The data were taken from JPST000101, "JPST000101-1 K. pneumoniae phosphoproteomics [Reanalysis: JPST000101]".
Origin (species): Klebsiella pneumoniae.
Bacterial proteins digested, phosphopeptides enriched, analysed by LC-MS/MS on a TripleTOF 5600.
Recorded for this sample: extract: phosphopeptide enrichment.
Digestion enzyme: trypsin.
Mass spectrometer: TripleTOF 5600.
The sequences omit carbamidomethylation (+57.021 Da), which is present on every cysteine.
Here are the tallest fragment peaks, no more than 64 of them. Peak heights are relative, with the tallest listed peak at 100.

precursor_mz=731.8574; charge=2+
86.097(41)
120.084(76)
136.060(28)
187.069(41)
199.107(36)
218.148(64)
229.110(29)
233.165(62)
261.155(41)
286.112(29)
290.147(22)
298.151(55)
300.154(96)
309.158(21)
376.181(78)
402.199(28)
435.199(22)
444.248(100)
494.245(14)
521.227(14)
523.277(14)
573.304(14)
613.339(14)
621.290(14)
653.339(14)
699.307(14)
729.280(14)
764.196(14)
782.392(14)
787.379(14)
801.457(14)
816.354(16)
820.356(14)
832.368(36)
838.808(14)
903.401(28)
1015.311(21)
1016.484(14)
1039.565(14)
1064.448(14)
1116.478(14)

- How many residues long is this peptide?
  Residue count: 14.

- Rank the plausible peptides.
  FLDALAGESDPEAK (prob. 99%)

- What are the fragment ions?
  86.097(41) imm L/I
120.084(76) imm F
136.060(28) unknown
187.069(41) int. DA
199.107(36) unknown
218.148(64) y2
229.110(29) unknown
233.165(62) a2
261.155(41) b2
286.112(29) unknown
290.147(22) unknown
298.151(55) unknown
300.154(96) int. LDA
309.158(21) unknown
376.181(78) b3
402.199(28) unknown
435.199(22) unknown
444.248(100) y4
494.245(14) unknown
521.227(14) unknown
523.277(14) unknown
573.304(14) unknown
613.339(14) b6-H2O
621.290(14) unknown
653.339(14) unknown
699.307(14) unknown
729.280(14) unknown
764.196(14) unknown
782.392(14) unknown
787.379(14) unknown
801.457(14) unknown
816.354(16) unknown
820.356(14) unknown
832.368(36) y8
838.808(14) unknown
903.401(28) y9
1015.311(21) unknown
1016.484(14) y10
1039.565(14) unknown
1064.448(14) unknown
1116.478(14) unknown

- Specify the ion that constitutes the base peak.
  The peak at m/z 444.248 comes from y4, that is, the last 4 residues (PEAK), charge 1+.

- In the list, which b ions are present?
  b2 and b3.

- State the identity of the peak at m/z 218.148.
  m/z 218.148 is y2: the last 2 residues (AK), charge 1+.

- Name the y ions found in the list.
  y2, y4, y8, y9 and y10.